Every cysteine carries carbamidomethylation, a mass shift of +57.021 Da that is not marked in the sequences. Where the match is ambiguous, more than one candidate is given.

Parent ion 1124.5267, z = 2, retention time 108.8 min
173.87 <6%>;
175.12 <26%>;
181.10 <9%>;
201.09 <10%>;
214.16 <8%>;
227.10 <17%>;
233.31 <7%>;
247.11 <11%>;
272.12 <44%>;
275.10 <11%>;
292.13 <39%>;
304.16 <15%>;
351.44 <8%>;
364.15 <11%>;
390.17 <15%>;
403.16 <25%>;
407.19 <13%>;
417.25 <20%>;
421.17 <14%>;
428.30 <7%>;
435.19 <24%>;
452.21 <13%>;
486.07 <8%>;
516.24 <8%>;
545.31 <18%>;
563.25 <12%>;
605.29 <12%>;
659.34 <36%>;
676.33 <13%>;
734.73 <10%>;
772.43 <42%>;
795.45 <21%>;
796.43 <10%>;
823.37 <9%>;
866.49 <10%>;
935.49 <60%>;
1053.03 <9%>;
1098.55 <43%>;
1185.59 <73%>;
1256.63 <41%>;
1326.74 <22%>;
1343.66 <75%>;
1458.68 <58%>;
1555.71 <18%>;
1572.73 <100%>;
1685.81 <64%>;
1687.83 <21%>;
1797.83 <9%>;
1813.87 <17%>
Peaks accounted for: 175.12 -> y1, 201.09 -> int AE, 272.12 -> b3, 292.13 -> int YQ, 304.16 -> y2, 364.15 -> int AEY, 403.16 -> int EYQ-H2O, 407.19 -> a4, 417.25 -> y3, 421.17 -> int EYQ, 435.19 -> b4, 545.31 -> y4, 563.25 -> b5, 659.34 -> y5, 676.33 -> b6, 772.43 -> y6, 935.49 -> y7, 1098.55 -> y8, 1185.59 -> y9, 1256.63 -> y10, 1343.66 -> y11, 1458.68 -> y12, 1555.71 -> y13-NH3, 1572.73 -> y13, 1685.81 -> y14, 1813.87 -> y15
Top hit: AAEYQLNDSASYYLNQLER
Estimated confidence: 0.99
Competing matches: none in contention
PTMs: none
Elemental formula: C98H146N26O35
Theoretical neutral mass: 2247.0444 Da
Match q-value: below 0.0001
Source protein: Guanine nucleotide-binding protein G(t) subunit alpha-2 (GNAT2, P19087)
Residues: 143-161
Organism: Homo sapiens
Neutral mass: 2247.039 Da
Residues whose order the peaks leave open: A1-E3

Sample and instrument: The sample is from Homo sapiens. Conditions of this sample: material: retinal pigment epithelium, organelle-enriched fraction; clinical group: no AMD (Minnesota Grading System stage 1). The digestion used trypsin. The peptides were measured on Orbitrap Fusion Lumos.